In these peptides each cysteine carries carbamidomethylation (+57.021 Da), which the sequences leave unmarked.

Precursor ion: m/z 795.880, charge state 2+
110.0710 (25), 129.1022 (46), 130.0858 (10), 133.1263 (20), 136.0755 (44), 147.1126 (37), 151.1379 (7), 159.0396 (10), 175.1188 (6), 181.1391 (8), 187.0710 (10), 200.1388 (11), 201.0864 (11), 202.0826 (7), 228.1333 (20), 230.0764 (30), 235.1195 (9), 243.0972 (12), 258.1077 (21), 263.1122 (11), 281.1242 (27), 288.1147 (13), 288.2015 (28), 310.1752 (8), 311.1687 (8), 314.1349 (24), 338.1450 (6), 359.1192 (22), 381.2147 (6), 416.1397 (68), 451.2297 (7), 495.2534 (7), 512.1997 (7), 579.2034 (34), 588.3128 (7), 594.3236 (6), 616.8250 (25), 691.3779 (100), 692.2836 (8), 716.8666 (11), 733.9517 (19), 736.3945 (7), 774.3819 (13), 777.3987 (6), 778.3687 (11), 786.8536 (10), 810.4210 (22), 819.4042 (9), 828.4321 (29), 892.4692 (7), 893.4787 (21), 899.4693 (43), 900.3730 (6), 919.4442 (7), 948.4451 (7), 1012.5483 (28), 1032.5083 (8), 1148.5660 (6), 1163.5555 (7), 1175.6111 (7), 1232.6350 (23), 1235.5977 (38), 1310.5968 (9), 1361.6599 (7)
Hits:
1. (carb)-DAEGYLAHPVNAYK (confidence 99%)
Formula: C71H103N19O23
Calculated mass: 1589.7474 Da
Explained intensity: 63%
Cleavages seen: 13 of 13
Organism: Homo sapiens
Identified fragments:
110.0710 25 immonium H
129.1022 46 y1-H2O+
130.0858 10 y1-NH3+
133.1263 20 ?
136.0755 44 immonium Y
147.1126 37 y1+
151.1379 7 ?
159.0396 10 b1+
175.1188 6 ?
181.1391 8 ?
187.0710 10 EG internal
200.1388 11 ?
201.0864 11 AE internal
202.0826 7 a2+
228.1333 20 ?
230.0764 30 b2+
235.1195 9 HP internal
243.0972 12 ?
258.1077 21 AEG internal
263.1122 11 ?
281.1242 27 ?
288.1147 13 ?
288.2015 28 ?
310.1752 8 y2+
311.1687 8 PVN internal
314.1349 24 ?
338.1450 6 ?
359.1192 22 b3+
381.2147 6 y3+
416.1397 68 b4+
451.2297 7 ?
495.2534 7 y4+
512.1997 7 ?
579.2034 34 b5+
588.3128 7 y10++
594.3236 6 y5+
616.8250 25 y11++
691.3779 100 y6+
692.2836 8 b6+
716.8666 11 y13++
733.9517 19 ?
736.3945 7 ?
774.3819 13 ?
777.3987 6 ?
778.3687 11 ?
786.8536 10 ?
810.4210 22 ?
819.4042 9 ?
828.4321 29 y7+
892.4692 7 ?
893.4787 21 ?
899.4693 43 y8+
900.3730 6 b8+
919.4442 7 ?
948.4451 7 ?
1012.5483 28 y9+
1032.5083 8 ?
1148.5660 6 ?
1163.5555 7 ?
1175.6111 7 y10+
1232.6350 23 y11+
1235.5977 38 ?
1310.5968 9 ?
1361.6599 7 ?

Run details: Derived from Homo sapiens. Sample details: strain: HCA2-hTert; material: primary fibroblasts; genotype: wild type; treatment: heavy SILAC labeling (13C6 Arg, 13C6 Lys); time: 4 days of labeling; medium: SILAC MEM with 15% dialyzed FBS; setting: confluent quiescent culture; fraction: 3. The data were collected using HCD fragmentation.